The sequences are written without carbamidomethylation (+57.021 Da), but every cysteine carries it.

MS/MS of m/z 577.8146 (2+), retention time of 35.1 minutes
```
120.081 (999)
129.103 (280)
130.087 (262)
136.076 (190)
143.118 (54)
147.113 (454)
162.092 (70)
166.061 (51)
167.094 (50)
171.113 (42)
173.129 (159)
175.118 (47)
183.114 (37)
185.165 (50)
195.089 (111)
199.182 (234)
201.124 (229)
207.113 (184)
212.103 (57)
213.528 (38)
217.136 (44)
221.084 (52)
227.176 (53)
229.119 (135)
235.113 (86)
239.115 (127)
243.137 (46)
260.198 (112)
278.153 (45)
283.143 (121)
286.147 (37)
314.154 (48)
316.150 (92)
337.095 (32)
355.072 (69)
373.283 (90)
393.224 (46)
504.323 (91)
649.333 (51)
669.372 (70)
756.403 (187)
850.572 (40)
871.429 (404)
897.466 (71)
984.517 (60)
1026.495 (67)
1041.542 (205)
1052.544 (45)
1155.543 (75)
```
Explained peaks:
y1	175.118
y3	393.224
y5	669.372
y6	756.403
y7	871.429
y8	984.517
y9	1041.542
b2	171.113
a2	143.118
int IDS	316.150
immonium F	120.081
immonium Y	136.076
Putative peptide: LGIDSYIFAR [99%]
Formula: C54H83N13O15
Calculated monoisotopic mass: 1153.6132 Da
Precursor mass error: +1.3 ppm
Intensity explained: 39%
Bonds covered: 7 of 9
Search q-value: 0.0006
Observed mass: 1153.615 Da
Order not shown by the fragments: Y6-I7, F8-A9

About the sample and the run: Conditions of this sample: organism: Plasmodium falciparum; strain: NF54; extract: streptavidin pull-down of biotinylated proteins; method: nanoLC-MS/MS Orbitrap Exploris 480 DDA positive mode. Protease for the digest: trypsin. Peptides were fragmented with HCD.